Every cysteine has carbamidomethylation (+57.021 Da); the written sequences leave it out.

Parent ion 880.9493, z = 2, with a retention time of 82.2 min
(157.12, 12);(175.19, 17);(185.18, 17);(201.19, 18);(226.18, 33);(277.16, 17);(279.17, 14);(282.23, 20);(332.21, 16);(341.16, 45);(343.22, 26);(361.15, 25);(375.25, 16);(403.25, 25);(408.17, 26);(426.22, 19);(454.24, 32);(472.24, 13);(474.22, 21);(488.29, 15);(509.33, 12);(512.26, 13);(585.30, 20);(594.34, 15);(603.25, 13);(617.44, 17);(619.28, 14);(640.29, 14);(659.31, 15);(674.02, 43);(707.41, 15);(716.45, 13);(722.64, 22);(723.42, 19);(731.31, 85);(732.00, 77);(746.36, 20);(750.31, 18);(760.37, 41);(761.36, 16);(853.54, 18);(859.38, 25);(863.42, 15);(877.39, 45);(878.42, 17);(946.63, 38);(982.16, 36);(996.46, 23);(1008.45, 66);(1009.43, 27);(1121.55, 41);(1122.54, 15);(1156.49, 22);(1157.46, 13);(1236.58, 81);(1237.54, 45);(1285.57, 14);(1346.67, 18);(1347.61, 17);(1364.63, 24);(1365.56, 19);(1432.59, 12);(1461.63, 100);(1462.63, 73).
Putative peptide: LSVPQDLMMEELSLR [very strong]
Molecular formula: C75H129N19O25S2 | Precursor error: -0.5 ppm | Explained intensity: 48% | Bonds covered: 12 of 14 | Residues whose order the peaks leave open: L1-S2, S13-L14
Peak assignments: 1461.63 y12, 731.31 y12++, 1236.58 y10, 1462.63 y12 isotope, 1008.45 y8, 877.39 y7, 1237.54 y10 isotope, 1121.55 y9, 1009.43 y8 isotope, 859.38 y7-H2O, 1364.63 y11, 746.36 y6, 282.23 b3-H2O, 1365.56 y11 isotope, 201.19 b2, 175.19 y1, 878.42 y7 isotope, 617.44 y5, 375.25 y3, 1122.54 y9 isotope, 488.29 y4, 619.28 y10++, 640.29 b6, 157.12 y1-H2O

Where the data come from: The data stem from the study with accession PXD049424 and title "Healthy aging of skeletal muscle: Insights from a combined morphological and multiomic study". Sample from Homo sapiens. Conditions of this sample: material: skeletal muscle biopsy; clinical group: healthy (no neuromuscular disorder); extract: whole tissue protein lysate, tryptic digest. Digest: trypsin. Instrument used: Orbitrap Fusion Lumos. Fragmentation used: HCD. MS2 resolution: low (0.5 m/z tolerance).